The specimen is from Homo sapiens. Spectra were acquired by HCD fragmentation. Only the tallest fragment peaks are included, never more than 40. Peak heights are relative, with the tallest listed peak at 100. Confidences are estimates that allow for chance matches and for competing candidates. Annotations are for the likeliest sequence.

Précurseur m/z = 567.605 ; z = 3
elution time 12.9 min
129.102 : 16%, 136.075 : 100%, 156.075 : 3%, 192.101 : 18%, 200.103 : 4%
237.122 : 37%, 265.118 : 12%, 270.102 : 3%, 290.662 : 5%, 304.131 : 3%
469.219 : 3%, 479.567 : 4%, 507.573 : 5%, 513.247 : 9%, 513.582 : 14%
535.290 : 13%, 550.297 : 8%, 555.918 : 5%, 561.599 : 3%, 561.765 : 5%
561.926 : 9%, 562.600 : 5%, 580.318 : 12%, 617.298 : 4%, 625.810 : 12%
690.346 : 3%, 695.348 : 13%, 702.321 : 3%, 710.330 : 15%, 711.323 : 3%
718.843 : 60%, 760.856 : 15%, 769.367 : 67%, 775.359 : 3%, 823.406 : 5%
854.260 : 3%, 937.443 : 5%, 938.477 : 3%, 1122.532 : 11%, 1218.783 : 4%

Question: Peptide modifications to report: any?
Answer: None.

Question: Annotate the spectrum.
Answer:
- y1-18, 129.102
- Imm-Y, 136.075
- a2, 237.122
- b2, 265.118
- y5(2+), 290.662
- b3-18, 304.131
- y13(3+), 479.567
- y14(3+), 513.247
- y14(3+) iso1, 513.582
- p-18(3+), 561.599
- y10(2+), 561.765
- p-17(3+), 561.926
- y5, 580.318
- y11-17(2+), 617.298
- y11(2+), 625.810
- y6, 695.348
- y13-17(2+), 710.330
- y13(2+), 718.843
- y14-17(2+), 760.856
- y14(2+), 769.367
- y7, 823.406
- y8, 937.443
- y10, 1122.532

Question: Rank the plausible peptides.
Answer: YTGEKGQNQDYRGGK
Match confidence: 0.99
Lower-ranked matches: none